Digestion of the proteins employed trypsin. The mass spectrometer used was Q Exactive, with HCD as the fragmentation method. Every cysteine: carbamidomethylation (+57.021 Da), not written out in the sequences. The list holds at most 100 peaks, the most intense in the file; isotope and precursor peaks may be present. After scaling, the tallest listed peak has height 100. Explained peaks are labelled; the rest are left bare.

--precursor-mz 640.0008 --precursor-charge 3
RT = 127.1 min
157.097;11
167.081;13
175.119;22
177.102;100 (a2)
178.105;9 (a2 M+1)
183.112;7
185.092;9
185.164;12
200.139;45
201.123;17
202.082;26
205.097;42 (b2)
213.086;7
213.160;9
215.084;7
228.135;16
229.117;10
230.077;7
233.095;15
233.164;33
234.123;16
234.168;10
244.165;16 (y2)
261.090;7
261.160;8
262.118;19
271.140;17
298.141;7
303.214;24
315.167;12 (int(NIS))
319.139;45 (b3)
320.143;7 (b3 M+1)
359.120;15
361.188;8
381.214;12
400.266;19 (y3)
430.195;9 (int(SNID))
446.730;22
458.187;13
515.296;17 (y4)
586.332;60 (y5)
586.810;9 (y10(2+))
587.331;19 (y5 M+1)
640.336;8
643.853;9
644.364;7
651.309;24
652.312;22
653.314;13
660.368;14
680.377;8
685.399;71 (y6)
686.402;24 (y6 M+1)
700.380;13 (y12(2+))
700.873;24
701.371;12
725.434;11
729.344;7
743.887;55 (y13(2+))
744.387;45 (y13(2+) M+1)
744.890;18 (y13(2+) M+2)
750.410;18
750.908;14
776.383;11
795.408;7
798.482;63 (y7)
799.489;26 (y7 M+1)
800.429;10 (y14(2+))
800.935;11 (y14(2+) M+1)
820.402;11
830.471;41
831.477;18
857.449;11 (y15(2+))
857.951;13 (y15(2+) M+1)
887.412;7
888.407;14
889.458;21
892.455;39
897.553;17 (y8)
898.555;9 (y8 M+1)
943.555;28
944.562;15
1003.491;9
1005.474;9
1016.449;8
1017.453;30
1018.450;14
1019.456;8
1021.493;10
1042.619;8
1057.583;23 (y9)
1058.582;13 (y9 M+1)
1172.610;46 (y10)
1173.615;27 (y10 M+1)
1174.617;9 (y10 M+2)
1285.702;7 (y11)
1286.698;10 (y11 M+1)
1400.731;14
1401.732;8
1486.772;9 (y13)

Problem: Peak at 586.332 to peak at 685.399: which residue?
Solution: Peak-to-peak difference 99.067; matches valine (V), residue mass 99.068.

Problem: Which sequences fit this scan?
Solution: GFNISNIDCVIVADRPK (99%)